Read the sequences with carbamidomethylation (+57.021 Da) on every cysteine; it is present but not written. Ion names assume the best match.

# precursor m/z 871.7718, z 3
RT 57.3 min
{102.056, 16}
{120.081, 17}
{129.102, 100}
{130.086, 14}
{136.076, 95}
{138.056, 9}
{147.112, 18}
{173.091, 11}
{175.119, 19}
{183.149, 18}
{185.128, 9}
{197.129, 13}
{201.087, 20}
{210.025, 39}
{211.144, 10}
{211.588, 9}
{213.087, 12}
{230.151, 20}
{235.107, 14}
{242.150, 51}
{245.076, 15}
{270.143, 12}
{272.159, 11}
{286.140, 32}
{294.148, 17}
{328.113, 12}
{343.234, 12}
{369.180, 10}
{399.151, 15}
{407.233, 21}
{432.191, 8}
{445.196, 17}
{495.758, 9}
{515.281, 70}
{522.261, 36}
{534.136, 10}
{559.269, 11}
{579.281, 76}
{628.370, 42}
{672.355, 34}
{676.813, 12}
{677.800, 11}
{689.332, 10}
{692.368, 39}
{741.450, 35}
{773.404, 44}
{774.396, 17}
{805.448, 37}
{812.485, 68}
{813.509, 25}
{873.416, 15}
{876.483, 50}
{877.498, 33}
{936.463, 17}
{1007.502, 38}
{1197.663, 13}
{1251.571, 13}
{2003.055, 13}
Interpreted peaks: 147.11 y1 | 294.15 y2 | 407.23 y3 | 522.26 y4 | 579.28 y5 | 692.37 y6 | 805.45 y7 | 876.48 y8 | 559.27 b5 | 672.36 b6 | 773.40 b7 | 936.46 b8 | 1007.50 b9 | 1251.57 b11 | 676.81 b12++ | 129.10 y1-H2O | 130.09 y1-NH3 | 230.15 y2-CH4SO | 343.23 y3-CH4SO | 515.28 y5-CH4SO | 628.37 y6-CH4SO | 741.45 y7-CH4SO | 812.49 y8-CH4SO | 211.14 b2-NH3 | 272.16 internal-SIA | 286.14 internal-LGD | 102.06 immonium E | 136.08 immonium Y
Best match: KVSDEITYAEDTANSIALLGDLM[+15.9949]K - 99%
Mods: oxidation on M23
Mass error: +1.7 ppm
Source protein: Cilia- and flagella-associated protein 69 (CFAP69, A5D8W1)
Location: 126-149
Residues the ladder does not order: K1-E5, E10-D11, A13-I16

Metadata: The sample material stems from Homo sapiens. Experimental condition: material: ejaculated spermatozoa. The digest was prepared with trypsin. Fragmentation mode: HCD.